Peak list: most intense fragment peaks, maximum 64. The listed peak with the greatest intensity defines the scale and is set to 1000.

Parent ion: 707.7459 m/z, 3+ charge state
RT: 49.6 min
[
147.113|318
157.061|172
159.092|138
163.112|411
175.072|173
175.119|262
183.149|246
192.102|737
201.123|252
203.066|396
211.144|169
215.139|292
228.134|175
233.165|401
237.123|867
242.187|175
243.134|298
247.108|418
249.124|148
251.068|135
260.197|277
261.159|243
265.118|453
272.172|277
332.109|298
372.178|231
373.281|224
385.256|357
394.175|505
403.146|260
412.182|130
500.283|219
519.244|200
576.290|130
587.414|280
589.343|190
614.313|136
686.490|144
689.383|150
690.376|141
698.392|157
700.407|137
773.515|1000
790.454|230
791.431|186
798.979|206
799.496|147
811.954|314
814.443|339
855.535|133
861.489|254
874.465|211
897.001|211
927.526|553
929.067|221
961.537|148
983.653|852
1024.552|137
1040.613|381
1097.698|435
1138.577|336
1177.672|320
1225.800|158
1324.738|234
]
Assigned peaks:
| m/z | ion |
|---|---|
| 773.515 | y7 |
| 237.123 | a2 |
| 983.653 | y9 |
| 394.175 | b3-H2O |
| 265.118 | b2 |
| 1097.698 | y10 |
| 247.108 | b2-H2O |
| 1138.577 | b9 |
| 147.113 | y1 |
| 587.414 | y5 |
| 260.197 | y2 |
| 372.178 | internal IEE |
| 790.454 | y14-NH3(2+) |
| 373.281 | y3 |
| 929.067 | y16(2+) |
| 798.979 | y14(2+) |
| 519.244 | internal FIEE |
| 242.187 | y2-H2O |
| 1225.800 | y11 |
| 686.490 | y6 |
| 1024.552 | b8 |
| 855.535 | y15(2+) |
| 412.182 | b3 |
Peptide matches:
1. YTFIEELKNPLSVTILIK (very strong, 99%)
Modified residues: none | Error: +1.2 ppm | Matched intensity: 43% | Bond coverage: 12 of 17 | Neutral mass: 2120.216 Da | Order taken from the database: Y1-T2, E5-L7, P10-L11, T14-I15
Further peaks fit a co-eluting peptide: SDEAVNLAFHILNTVDIPR (3+), giving y1 175.119, b2 203.066, y2 272.172, b3 332.109, y3 385.256, b4 403.146, y4 500.283, y7 814.443, y8 927.526, y9 1040.613, y10 1177.672, y11 1324.738

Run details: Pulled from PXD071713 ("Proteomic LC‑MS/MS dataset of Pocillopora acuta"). Biological source: Pocillopora acuta. The sample: material: whole larvae (pool of 10); time: stage 4 settler. Proteins were digested with trypsin. Recorded with HCD fragmentation (instrument: Q Exactive HF).